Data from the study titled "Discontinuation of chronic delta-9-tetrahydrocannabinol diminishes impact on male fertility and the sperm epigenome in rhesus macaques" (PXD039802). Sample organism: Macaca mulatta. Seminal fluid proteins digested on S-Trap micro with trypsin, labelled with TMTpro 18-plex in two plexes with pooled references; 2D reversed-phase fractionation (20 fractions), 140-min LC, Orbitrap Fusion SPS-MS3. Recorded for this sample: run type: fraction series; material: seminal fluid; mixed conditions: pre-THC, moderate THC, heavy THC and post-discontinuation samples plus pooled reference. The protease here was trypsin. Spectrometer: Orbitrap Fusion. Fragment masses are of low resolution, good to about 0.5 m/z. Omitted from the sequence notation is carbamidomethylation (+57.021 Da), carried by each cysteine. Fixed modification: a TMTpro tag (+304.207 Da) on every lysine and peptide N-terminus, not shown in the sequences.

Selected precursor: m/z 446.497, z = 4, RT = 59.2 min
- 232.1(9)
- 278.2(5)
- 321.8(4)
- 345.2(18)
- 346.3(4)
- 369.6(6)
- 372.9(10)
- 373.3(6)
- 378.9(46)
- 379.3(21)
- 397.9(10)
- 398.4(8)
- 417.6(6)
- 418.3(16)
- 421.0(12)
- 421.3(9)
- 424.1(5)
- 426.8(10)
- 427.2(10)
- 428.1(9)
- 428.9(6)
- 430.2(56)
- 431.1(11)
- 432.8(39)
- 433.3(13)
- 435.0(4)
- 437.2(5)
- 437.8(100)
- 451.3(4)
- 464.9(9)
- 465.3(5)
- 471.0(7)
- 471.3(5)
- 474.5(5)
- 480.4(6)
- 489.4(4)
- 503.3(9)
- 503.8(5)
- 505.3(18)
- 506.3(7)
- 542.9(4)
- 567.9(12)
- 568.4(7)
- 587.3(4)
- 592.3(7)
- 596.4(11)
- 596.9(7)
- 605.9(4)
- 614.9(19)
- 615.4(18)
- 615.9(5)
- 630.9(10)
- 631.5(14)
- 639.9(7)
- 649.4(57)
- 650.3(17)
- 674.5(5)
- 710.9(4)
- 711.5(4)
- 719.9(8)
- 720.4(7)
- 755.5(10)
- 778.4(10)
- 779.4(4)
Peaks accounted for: y2 = 232.1, y3 = 345.2, y4 = 505.3, y5 = 592.3, y6 = 649.4, y7 = 778.4, y11²⁺ = 614.9, b1 = 418.3, b4 = 755.5, b6²⁺ = 503.3, b7²⁺ = 567.9, b8²⁺ = 596.4, b9²⁺ = 639.9, b9³⁺ = 427.2, b10²⁺ = 719.9, b9-H2O²⁺ = 630.9, y4 isotope = 506.3, y6 isotope = 650.3, y7 isotope = 779.4
ID: LHSLHLEGSCLGR
Conf.: high
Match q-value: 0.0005; Precursor neutral mass: 1781.959 Da; Order not shown by the fragments: S3-L4, H5-L6, G12-R13